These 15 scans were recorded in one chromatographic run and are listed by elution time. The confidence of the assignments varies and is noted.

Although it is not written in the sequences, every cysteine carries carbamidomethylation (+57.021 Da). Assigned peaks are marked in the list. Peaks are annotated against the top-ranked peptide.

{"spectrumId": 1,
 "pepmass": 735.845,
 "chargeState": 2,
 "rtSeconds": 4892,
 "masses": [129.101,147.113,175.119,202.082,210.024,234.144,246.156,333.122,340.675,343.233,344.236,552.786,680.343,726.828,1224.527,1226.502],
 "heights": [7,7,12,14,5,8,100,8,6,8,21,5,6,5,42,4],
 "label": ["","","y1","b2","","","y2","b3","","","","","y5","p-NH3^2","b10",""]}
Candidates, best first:
1) SNMLTQDYRDAR with an M+1 precursor (probable, 90%)
Formula: C59H96N20O22S
Share of listed intensity explained: 73%
Cleavages seen: 5 of 11
Protein's organism: Pseudomonas putida

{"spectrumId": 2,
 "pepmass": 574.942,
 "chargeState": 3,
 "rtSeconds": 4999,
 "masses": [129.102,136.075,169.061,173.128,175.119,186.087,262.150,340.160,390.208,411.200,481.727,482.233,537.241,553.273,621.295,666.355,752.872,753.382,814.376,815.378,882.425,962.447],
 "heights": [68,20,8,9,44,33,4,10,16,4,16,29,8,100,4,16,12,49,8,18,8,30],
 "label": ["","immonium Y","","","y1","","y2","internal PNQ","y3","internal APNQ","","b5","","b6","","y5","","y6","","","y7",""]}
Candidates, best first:
1) AAPNQAASEESLYQSR with an M+1 precursor (probable, 85%)
2) AAPSQAANEESLYQSR with an M+1 precursor (outside chance, 10%)
The fragments do not clearly separate these candidates.
Formula: C71H112N22O28
Share of listed intensity explained: 58%
Cleavages seen: 8 of 15
Protein's organism: Pseudomonas putida

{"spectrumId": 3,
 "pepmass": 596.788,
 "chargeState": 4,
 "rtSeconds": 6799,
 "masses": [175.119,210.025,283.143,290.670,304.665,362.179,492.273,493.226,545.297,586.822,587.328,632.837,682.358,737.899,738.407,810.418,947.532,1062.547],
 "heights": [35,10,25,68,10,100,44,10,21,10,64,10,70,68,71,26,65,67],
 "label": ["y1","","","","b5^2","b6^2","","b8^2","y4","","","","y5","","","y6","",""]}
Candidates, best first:
1) SNRLHDFDDTEQIQHQLER with an M+3 precursor (probable, 90%)
Formula: C99H153N33O36
Share of listed intensity explained: 35%
Cleavages seen: 7 of 18
Protein's organism: Pseudomonas putida

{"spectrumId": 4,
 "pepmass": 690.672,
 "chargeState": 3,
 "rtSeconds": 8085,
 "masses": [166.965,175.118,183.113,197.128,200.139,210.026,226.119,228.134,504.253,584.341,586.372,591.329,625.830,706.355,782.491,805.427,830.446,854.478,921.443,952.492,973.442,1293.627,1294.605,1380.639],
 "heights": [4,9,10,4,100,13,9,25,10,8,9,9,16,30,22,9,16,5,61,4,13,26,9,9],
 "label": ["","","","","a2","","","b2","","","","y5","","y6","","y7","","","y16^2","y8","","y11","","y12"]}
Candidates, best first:
1) NLGFEKSPEDFVDMQGKK with an M+1 precursor (probable, 90%)
Formula: C91H141N23O30S
Share of listed intensity explained: 64%
Cleavages seen: 7 of 17
Protein's organism: Pseudomonas putida

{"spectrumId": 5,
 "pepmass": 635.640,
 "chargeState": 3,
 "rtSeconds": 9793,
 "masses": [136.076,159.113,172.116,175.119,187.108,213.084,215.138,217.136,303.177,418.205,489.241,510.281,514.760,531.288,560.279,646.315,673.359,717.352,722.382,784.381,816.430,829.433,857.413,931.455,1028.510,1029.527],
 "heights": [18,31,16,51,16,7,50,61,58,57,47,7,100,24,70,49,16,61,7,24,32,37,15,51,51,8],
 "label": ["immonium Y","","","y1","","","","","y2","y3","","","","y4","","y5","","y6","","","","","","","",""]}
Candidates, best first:
1) LANDPAYAEELADLDQR with an M+1 precursor (probable, 90%)
Formula: C81H126N22O31
Share of listed intensity explained: 33%
Cleavages seen: 6 of 16
Protein's organism: Pseudomonas putida

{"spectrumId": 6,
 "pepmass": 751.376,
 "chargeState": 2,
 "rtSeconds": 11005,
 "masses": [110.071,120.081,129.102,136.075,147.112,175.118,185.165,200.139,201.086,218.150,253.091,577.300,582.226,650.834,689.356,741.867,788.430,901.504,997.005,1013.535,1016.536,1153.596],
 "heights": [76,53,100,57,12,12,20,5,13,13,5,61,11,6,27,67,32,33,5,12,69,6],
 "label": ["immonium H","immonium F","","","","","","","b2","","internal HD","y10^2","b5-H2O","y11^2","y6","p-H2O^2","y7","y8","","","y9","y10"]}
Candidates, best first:
1) EAFHDLVNALERS with an M+1 precursor (secure, 99%)
Formula: C65H101N19O22
Share of listed intensity explained: 66%
Cleavages seen: 6 of 12
Protein's organism: Pseudomonas putida

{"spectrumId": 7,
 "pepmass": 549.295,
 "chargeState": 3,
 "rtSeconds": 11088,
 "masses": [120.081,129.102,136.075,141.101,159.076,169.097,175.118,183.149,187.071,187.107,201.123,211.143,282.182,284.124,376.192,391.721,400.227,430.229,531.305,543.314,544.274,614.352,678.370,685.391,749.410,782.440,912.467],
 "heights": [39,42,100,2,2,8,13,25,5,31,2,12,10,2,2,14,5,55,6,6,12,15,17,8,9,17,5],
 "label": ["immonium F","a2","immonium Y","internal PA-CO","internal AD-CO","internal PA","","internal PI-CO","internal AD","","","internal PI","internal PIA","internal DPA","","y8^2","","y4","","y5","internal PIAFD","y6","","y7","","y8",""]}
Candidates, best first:
1) GVYPIAFDPAALPADK with an M+1 precursor (probable, 90%)
Formula: C78H117N17O22
Share of listed intensity explained: 81%
Cleavages seen: 5 of 15
Protein's organism: Pseudomonas putida

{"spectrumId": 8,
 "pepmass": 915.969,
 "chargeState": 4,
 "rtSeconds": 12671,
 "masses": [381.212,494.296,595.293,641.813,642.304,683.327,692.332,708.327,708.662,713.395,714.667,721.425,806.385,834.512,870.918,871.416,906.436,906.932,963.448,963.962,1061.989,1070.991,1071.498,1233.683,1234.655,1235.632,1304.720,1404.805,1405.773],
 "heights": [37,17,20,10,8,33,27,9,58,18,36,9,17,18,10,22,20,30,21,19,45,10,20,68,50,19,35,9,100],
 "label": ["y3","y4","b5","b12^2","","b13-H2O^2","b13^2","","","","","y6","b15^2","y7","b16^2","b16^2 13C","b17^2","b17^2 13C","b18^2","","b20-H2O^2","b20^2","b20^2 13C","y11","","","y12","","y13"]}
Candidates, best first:
1) RDSVHGPFDGTITIDEANNTITAN(+0.98)GNLIQVIYAK with an M+2 precursor (favoured, 75%)
2) RDSVHGPFDGTITIDEANNTITANGN(+0.98)LIQVIYAK with an M+2 precursor (outside chance, 15%)
Protein's organism: Pseudomonas putida

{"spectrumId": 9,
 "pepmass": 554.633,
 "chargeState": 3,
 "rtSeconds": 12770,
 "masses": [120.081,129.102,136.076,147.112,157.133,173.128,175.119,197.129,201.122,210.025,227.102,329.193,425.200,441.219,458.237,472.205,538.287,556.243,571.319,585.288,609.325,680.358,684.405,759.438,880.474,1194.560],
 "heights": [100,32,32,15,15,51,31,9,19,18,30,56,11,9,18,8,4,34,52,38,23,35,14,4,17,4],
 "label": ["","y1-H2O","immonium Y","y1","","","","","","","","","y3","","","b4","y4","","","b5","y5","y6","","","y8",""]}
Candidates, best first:
1) QLDDLPVSLAALYDK with an M+1 precursor (secure, 99%)
Formula: C75H121N17O25
Share of listed intensity explained: 32%
Cleavages seen: 8 of 14
Protein's organism: Pseudomonas putida

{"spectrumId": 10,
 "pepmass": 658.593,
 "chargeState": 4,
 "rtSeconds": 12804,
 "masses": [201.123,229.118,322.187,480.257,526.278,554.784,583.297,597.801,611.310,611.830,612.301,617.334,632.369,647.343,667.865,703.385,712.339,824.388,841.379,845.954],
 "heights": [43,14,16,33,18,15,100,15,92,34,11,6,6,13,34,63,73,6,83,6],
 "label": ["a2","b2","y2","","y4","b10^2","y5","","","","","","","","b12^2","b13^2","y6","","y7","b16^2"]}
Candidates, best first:
1) LDEKVIHSADLIALDGVEEGGFFR with an M+1 precursor (probable, 90%)
Formula: C118H184N30O38
Share of listed intensity explained: 68%
Cleavages seen: 10 of 23
Protein's organism: Pseudomonas putida

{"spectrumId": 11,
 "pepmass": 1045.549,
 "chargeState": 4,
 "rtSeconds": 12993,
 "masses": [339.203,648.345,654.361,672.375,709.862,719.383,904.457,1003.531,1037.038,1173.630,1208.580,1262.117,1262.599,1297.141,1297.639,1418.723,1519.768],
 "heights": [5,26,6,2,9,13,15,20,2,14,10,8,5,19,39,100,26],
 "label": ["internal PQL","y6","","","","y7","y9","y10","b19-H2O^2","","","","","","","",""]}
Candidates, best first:
1) ATLLNKPVDWTQLDHVTSACASATPQLAAIVNAAPSAAFR with an M+2 precursor (uncertain, 55%)

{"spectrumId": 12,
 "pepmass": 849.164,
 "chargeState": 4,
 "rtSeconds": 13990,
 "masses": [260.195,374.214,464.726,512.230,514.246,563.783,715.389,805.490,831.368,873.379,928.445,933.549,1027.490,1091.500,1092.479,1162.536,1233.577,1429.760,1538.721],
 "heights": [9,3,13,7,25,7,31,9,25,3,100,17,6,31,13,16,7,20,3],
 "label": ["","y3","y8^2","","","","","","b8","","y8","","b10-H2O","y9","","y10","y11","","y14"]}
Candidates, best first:
1) NACTVDAVITVVDSPAVAAGTFAAYPDQVDAQR with an M+1 precursor (uncertain, 60%)

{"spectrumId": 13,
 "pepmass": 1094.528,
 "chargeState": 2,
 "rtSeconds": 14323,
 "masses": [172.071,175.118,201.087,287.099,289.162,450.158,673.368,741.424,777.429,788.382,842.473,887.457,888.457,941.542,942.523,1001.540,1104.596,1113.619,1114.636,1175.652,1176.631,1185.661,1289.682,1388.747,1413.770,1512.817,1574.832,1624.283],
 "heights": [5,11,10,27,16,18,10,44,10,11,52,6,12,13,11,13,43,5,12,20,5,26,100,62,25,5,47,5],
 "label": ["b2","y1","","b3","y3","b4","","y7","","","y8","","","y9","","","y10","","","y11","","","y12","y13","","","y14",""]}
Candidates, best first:
1) NGDYYWVNAYVTPILEGGR with an M+1 precursor (secure, 99%)
Formula: C101H143N25O30
Share of listed intensity explained: 74%
Cleavages seen: 13 of 18
Protein's organism: Pseudomonas putida

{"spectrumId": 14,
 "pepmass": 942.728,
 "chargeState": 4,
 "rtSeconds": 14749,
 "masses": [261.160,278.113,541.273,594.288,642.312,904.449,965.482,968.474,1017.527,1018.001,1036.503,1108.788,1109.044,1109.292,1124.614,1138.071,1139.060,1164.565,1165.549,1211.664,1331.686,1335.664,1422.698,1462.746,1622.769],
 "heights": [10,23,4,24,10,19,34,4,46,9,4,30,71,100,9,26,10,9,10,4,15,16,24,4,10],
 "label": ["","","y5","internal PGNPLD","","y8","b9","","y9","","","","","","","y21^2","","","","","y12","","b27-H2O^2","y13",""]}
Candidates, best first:
1) GWKPGNPLDPQTTVGALVDTQQMNTVLSYIEAGHK with an M+2 precursor (uncertain, 60%)

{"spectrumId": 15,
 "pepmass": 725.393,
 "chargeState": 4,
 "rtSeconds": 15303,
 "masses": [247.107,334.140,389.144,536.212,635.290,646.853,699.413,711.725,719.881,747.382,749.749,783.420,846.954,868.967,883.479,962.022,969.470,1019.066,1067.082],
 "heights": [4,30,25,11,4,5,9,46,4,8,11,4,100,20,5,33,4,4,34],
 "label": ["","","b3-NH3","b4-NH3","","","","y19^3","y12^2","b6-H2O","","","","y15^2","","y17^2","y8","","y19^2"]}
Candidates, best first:
1) QYNFVLPLSVNALLDKLAEEHQLSR with an M+1 precursor (uncertain, 60%)

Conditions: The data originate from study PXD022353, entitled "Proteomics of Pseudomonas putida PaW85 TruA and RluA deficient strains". Taxon: Pseudomonas putida KT2440. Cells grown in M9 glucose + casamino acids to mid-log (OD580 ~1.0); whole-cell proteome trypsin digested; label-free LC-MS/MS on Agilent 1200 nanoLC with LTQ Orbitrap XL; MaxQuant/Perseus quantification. Sample details: strain: PaW85 (KT2440 isogenic); material: whole cells; genotype: truA deletion; medium: M9 glucose + casamino acids; time: mid-log phase. Protein cleavage by trypsin. Mass spectrometer used: LTQ Orbitrap XL.